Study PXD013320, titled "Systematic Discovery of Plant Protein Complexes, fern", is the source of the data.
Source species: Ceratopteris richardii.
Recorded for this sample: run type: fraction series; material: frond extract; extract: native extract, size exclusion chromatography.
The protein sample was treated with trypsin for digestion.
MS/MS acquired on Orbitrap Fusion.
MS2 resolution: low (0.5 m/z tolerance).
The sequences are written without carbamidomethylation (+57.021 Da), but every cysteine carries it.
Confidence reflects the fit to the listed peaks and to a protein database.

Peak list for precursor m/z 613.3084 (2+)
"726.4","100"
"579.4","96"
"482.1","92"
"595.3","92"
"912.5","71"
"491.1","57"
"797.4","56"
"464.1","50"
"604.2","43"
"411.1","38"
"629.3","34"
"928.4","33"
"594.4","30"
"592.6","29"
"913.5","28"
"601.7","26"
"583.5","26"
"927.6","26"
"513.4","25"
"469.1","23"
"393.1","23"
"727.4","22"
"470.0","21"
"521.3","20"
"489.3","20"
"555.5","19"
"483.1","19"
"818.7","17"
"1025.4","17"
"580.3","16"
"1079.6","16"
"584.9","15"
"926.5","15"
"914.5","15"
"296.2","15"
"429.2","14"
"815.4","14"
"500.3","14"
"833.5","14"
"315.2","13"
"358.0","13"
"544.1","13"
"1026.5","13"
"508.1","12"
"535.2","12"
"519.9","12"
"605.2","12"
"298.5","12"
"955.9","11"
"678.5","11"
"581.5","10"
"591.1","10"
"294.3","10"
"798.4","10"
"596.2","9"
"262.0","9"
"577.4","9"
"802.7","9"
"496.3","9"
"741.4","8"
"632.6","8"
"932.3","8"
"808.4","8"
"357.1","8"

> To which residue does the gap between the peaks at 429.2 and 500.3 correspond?
For a gap of 71.1, the match is alanine (A), with residue mass 71.0.

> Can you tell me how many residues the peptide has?
A total of 11 residues.

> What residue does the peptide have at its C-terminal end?
K, that is, lysine.

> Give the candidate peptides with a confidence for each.
EALDAFGEVFK [99%]

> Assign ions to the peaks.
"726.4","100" [y6]
"579.4","96" [y5]
"482.1","92" [none]
"595.3","92" [none]
"912.5","71" [y8]
"491.1","57" [none]
"797.4","56" [y7]
"464.1","50" [none]
"604.2","43" [p-H2O^2+]
"411.1","38" [b4-H2O]
"629.3","34" [b6-H2O]
"928.4","33" [none]
"594.4","30" [none]
"592.6","29" [none]
"913.5","28" [y8 isotope]
"601.7","26" [none]
"583.5","26" [none]
"927.6","26" [none]
"513.4","25" [y9^2+]
"469.1","23" [none]
"393.1","23" [y3]
"727.4","22" [y6 isotope]
"470.0","21" [none]
"521.3","20" [none]
"489.3","20" [none]
"555.5","19" [none]
"483.1","19" [none]
"818.7","17" [none]
"1025.4","17" [y9]
"580.3","16" [y5 isotope]
"1079.6","16" [b10 or y10-NH3]
"584.9","15" [none]
"926.5","15" [none]
"914.5","15" [none]
"296.2","15" [b3-H2O]
"429.2","14" [b4]
"815.4","14" [b8-H2O]
"500.3","14" [b5]
"833.5","14" [b8]
"315.2","13" [none]
"358.0","13" [none]
"544.1","13" [none]
"1026.5","13" [y9 isotope]
"508.1","12" [none]
"535.2","12" [none]
"519.9","12" [none]
"605.2","12" [none]
"298.5","12" [none]
"955.9","11" [none]
"678.5","11" [none]
"581.5","10" [none]
"591.1","10" [none]
"294.3","10" [y2]
"798.4","10" [y7 isotope]
"596.2","9" [none]
"262.0","9" [none]
"577.4","9" [none]
"802.7","9" [none]
"496.3","9" [none]
"741.4","8" [none]
"632.6","8" [none]
"932.3","8" [none]
"808.4","8" [none]
"357.1","8" [none]

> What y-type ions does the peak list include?
y2, y3, y5, y6, y7, y8 and y9.